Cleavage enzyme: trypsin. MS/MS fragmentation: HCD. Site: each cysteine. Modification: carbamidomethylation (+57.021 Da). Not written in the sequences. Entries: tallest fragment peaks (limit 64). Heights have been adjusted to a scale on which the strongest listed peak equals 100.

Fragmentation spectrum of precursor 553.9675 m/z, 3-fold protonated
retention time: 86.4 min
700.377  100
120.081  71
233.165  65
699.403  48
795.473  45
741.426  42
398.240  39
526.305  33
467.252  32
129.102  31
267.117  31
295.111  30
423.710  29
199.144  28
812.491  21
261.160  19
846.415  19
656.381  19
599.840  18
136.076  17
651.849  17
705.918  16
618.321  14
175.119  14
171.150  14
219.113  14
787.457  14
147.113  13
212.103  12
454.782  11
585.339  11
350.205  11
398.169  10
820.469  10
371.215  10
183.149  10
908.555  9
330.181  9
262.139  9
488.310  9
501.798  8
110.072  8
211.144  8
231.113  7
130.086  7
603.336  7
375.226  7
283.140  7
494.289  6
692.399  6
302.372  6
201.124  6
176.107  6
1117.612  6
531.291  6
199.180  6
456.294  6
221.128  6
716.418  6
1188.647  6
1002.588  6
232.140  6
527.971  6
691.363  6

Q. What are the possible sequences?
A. LFPNADSKALDLLDK - high

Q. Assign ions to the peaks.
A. y13²⁺ at 700.377, immonium F at 120.081, a2 at 233.165, y13³⁺ at 467.252, y1-H2O at 129.102, b2 at 261.160, y12²⁺ at 651.849, y7 at 787.457, y1 at 147.113, y6-NH3²⁺ at 350.205, int(PNAD) at 398.169, y2 at 262.139, y4 at 488.310, y9²⁺ at 501.798, y1-NH3 at 130.086, y5 at 603.336, y3 at 375.226, int(PNA) at 283.140, y10 at 1117.612, y6 at 716.418, y11 at 1188.647, y9 at 1002.588